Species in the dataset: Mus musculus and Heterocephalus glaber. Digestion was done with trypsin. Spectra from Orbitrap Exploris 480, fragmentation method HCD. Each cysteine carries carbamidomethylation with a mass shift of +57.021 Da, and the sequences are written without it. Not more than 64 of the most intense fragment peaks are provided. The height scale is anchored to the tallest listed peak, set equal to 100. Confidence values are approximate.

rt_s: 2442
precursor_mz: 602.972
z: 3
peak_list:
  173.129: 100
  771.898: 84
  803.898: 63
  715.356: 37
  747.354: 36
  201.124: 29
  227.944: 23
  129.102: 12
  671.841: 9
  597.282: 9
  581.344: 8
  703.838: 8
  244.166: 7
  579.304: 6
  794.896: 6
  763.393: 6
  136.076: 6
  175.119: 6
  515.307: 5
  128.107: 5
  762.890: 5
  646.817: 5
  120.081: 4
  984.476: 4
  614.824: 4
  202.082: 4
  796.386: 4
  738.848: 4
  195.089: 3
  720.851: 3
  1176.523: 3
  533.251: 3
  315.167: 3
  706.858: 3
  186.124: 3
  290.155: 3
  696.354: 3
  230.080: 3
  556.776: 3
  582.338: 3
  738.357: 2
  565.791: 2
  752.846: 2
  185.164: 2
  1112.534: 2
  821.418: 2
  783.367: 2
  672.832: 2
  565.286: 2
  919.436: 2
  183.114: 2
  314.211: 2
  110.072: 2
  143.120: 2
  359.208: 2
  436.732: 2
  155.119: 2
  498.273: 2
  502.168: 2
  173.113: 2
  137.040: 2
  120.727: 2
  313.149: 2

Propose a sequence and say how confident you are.
TVLSNVQEELDRM(+15.99)TR 0.99

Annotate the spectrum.
173.129 a2 | 175.119 y1 | 183.114 b2-H2O | 201.124 b2 | 202.082 internal-SN | 290.155 y4^2+ | 314.211 b3 | 315.167 internal-LSN | 515.307 y4-CH4SO | 533.251 y8^2+ | 565.286 y9-CH4SO^2+ | 565.791 y9-CH4SO^2+ 13C | 579.304 y4 | 597.282 y9^2+ | 646.817 y10^2+ | 671.841 y11-CH4SO^2+ | 703.838 y11^2+ | 715.356 y12-CH4SO^2+ | 738.848 y12-NH3^2+ | 747.354 y12^2+ | 771.898 y13-CH4SO^2+ | 794.896 y13-H2O^2+ | 803.898 y13^2+ | 919.436 y7-NH3 | 1176.523 y9-NH3